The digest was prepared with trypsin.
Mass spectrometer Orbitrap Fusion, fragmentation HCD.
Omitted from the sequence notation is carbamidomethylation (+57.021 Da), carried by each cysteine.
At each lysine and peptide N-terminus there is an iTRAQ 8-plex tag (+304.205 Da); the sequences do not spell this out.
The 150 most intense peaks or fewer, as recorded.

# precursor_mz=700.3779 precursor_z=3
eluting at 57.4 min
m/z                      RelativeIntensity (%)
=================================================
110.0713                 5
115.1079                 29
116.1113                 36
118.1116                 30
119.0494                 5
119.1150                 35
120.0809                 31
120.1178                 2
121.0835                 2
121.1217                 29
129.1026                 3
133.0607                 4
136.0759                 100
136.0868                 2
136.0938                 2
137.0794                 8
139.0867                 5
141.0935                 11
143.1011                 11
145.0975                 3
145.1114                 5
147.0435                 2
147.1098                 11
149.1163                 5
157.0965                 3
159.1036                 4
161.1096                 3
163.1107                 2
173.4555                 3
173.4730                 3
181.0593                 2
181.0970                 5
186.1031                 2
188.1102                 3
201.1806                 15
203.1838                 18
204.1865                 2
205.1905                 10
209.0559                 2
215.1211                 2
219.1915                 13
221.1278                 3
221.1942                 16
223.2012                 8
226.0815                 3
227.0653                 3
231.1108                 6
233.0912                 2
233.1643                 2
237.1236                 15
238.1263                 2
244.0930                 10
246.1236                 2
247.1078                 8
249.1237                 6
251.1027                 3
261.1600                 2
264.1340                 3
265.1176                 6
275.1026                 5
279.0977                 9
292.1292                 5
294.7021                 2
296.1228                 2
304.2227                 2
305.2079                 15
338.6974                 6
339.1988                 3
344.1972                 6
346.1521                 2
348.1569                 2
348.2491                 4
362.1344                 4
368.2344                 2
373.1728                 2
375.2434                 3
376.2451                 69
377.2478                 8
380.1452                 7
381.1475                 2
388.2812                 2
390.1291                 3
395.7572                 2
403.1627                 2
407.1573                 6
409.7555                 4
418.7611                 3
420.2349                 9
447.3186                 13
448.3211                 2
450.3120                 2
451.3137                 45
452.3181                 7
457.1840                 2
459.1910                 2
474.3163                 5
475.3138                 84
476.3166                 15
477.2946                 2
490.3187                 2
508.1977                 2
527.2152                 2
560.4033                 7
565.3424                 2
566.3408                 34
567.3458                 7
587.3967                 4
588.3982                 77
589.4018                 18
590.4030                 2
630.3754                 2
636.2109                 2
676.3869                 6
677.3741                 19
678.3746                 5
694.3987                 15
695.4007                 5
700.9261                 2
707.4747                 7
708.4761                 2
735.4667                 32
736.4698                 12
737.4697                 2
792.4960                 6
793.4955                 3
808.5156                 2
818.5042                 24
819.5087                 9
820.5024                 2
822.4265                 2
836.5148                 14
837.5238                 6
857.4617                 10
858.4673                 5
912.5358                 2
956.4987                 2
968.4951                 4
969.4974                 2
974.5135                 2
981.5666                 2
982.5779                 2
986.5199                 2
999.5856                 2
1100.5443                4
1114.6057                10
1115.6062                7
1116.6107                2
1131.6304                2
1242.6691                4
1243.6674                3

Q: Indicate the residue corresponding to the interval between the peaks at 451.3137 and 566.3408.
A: The spacing comes out at 115.0271. That corresponds to aspartate (D), residue mass 115.0269.

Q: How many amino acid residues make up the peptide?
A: 12 residues in total.

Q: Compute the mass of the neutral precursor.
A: 2098.112 Da; that is (m/z − 1.00728) times 3.

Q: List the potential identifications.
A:
1. AVLFTYDQYQDK (99%)

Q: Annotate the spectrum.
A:
m/z 115.1079: reporter
m/z 116.1113: reporter
m/z 118.1116: reporter
m/z 119.1150: reporter
m/z 120.1178: reporter
m/z 121.1217: reporter
m/z 136.0759: Imm-Y
m/z 137.0794: Imm-Y isotope
m/z 221.1278: int FT-CO
m/z 231.1108: int FT-H2O
m/z 233.1643: int LF-CO
m/z 237.1236: int TY-CO
m/z 238.1263: int TY-CO isotope
m/z 244.0930: int DQ
m/z 247.1078: int TY-H2O
m/z 249.1237: int FT
m/z 251.1027: int YD-CO
m/z 261.1600: int LF
m/z 264.1340: int QY-CO
m/z 265.1176: int TY
m/z 279.0977: int YD
m/z 292.1292: int QY
m/z 305.2079: intact tag
m/z 338.6974: y3-H2O^2+
m/z 339.1988: y3-H2O^2+ isotope
m/z 348.2491: a1
m/z 362.1344: int TYD-H2O
m/z 376.2451: b1
m/z 377.2478: b1 isotope
m/z 380.1452: int TYD
m/z 381.1475: int TYD isotope
m/z 420.2349: y4-H2O^2+
m/z 447.3186: a2
m/z 448.3211: a2 isotope
m/z 451.3137: y1
m/z 452.3181: y1 isotope
m/z 475.3138: b2
m/z 476.3166: b2 isotope
m/z 508.1977: int TYDQ
m/z 560.4033: a3
m/z 566.3408: y2
m/z 567.3458: y2 isotope
m/z 588.3982: b3
m/z 589.4018: b3 isotope
m/z 590.4030: b3 2nd isotope
m/z 676.3869: y3-H2O
m/z 677.3741: y3-NH3
m/z 678.3746: y3-NH3 isotope
m/z 694.3987: y3
m/z 695.4007: y3 isotope
m/z 707.4747: a4
m/z 708.4761: a4 isotope
m/z 735.4667: b4
m/z 736.4698: b4 isotope
m/z 737.4697: b4 2nd isotope
m/z 808.5156: a5
m/z 818.5042: b5-H2O
m/z 819.5087: b5-H2O isotope
m/z 836.5148: b5
m/z 837.5238: b5 isotope
m/z 857.4617: y4
m/z 858.4673: y4 isotope
m/z 968.4951: y5-NH3
m/z 969.4974: y5-NH3 isotope
m/z 981.5666: b6-H2O
m/z 982.5779: b6-H2O isotope
m/z 999.5856: b6
m/z 1100.5443: y6
m/z 1114.6057: b7
m/z 1115.6062: b7 isotope
m/z 1116.6107: b7 2nd isotope
m/z 1242.6691: b8
m/z 1243.6674: b8 isotope

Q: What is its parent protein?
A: Adiponectin, C1Q and collagen domain containing (ADIPOQ, A0A8D1XIV2), residues 269 to 280 (shared; other genes: 12).

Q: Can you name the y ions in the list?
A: y1, y2, y3, y4 and y6.

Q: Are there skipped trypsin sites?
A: The peptide contains none.

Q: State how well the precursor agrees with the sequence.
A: Error -3.7 ppm vs. calculated m/z 700.3805.